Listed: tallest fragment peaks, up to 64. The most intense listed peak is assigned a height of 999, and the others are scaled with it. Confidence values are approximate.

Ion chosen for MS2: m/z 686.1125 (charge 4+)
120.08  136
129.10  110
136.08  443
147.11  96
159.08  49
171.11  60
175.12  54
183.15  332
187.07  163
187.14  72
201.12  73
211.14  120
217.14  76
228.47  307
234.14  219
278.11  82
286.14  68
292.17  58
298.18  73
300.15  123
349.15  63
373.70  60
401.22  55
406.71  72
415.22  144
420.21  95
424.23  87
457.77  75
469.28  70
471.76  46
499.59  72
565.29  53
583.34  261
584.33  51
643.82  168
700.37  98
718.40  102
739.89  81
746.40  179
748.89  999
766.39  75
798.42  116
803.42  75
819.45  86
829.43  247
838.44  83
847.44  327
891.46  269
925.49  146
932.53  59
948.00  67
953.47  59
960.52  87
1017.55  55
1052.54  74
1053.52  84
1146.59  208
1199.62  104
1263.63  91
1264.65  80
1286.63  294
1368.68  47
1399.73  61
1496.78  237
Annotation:
147.11: y1 +K
234.14: y2 +S
420.21: y4 +GE
838.44: y7 +RVY
953.47: y8 +D
1052.54: y9 +V
1199.62: y10 +F
1286.63: y11 +S
643.82: y11^2
1399.73: y12 +I
700.37: y12^2
1496.78: y13 +P
748.89: y13^2
499.59: y13^3
798.42: y14^2 +V
891.46: y16^2 +GE
948.00: y17^2 +I
469.28: b4
583.34: b5 +N
292.17: b5^2
746.40: b6 +Y
373.70: b6^2
847.44: b7 +T
424.23: b7^2
960.52: b8 +I
1017.55: b9 +G
1146.59: b10 +E
129.10: y1-H2O
739.89: y13-H2O^2
829.43: b7-H2O
415.22: b7-H2O^2
471.76: b8-H2O^2
565.29: b10-NH3^2
718.40: a6
819.45: a7
932.53: a8
159.08: internal GE-CO
171.11: internal IG
183.15: internal PI-CO
187.07: internal GE
201.12: internal IS
211.14: internal PI
278.11: internal NY
286.14: internal GEV
298.18: internal PIS
300.15: internal IGE
120.08: immonium F
136.08: immonium Y
Possible identities:
1. ARQLNYTIGEVPISFVDRVYGESK, probability 0.99
PTMs: none
Precursor error: +0.9 ppm
Share of listed intensity explained: 83%
Protein match: Dolichol-phosphate mannosyltransferase subunit 1 (DPM1, O60762)
Observed mass: 2740.421 Da

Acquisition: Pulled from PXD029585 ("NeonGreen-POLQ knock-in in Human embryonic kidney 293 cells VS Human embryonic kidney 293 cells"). Source species: Homo sapiens. The sample: strain: HEK-293T; material: nuclear extract; extract: mNeonGreen-Trap immunoprecipitation. Cleavage enzyme: trypsin. Spectra from Orbitrap Exploris 480, fragmentation method HCD.